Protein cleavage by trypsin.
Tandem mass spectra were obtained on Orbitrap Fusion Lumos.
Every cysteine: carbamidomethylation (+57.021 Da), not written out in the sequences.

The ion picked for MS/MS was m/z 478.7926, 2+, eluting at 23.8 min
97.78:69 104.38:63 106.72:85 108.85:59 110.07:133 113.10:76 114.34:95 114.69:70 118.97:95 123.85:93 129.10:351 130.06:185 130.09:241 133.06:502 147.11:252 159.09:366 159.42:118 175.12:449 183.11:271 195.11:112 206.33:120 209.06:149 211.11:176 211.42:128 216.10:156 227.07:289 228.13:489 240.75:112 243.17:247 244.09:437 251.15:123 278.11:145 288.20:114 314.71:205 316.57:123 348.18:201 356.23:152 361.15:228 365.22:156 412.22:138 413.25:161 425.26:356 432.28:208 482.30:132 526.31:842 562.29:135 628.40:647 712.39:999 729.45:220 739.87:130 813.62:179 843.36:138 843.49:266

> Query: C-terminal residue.
Lysine [K].

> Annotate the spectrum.
129.10 is y1-H2O | 130.09 is y1-NH3 | 147.11 is y1 | 211.11 is b2-NH3 | 228.13 is b2 | 314.71 is y6++ | 356.23 is y7-H2O++ | 412.22 is internal-NTPV | 413.25 is y8-H2O++ | 432.28 is y4 | 482.30 is internal-PVSVV | 628.40 is y6 | 729.45 is y7 | 843.49 is y8

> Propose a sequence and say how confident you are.
1. LNTPVSVVK: almost certain, 99%

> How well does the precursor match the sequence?
Computed m/z 478.7924, giving +0.4 ppm error.